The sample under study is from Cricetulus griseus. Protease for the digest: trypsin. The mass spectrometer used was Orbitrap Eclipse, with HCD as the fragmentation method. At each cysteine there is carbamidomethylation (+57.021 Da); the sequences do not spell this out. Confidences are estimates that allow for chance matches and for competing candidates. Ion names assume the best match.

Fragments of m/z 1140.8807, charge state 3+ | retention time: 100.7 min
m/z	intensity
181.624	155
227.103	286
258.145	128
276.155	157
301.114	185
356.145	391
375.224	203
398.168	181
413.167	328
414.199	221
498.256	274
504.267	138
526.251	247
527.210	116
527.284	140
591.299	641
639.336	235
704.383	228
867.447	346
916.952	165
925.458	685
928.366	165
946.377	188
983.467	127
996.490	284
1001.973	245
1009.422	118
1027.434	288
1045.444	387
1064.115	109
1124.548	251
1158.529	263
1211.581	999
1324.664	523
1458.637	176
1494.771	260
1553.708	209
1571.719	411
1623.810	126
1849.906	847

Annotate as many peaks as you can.
276.155 y2, 375.224 y3, 504.267 y4, 591.299 y5, 704.383 y6, 867.447 y7, 996.490 y8, 1124.548 y9, 1211.581 y10, 1324.664 y11, 1494.771 y13, 1623.810 y14, 1849.906 y16, 925.458 y16++, 946.377 b11, 1045.444 b12, 1158.529 b13, 1458.637 b16, 1571.719 b17, 258.145 y2-H2O, 916.952 y16-NH3++, 398.168 b5-H2O, 527.210 b6-H2O, 928.366 b11-H2O, 1027.434 b12-H2O, 1553.708 b17-H2O, 227.103 internal PE, 301.114 internal GEN, 356.145 internal PEE, 413.167 internal PEEG, 414.199 internal LGEN, 526.251 internal PEEGL, 639.336 internal PEEGLL

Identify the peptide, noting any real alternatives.
ETGGAEGTGDAVLGENIPEEGLLSQEYISEVEK 0.99

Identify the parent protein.
A-kinase anchor protein 1, mitochondrial (Akap1, A0A8C2LIQ2), residues 212 to 244 (shared; other genes: 1).

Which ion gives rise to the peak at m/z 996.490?
Assignment for m/z 996.490: y8, i.e. the last 8 residues (EYISEVEK), charge 1+.

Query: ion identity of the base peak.
m/z 1211.581 is labelled y10, which refers to the last 10 residues (SQEYISEVEK), charge 1+.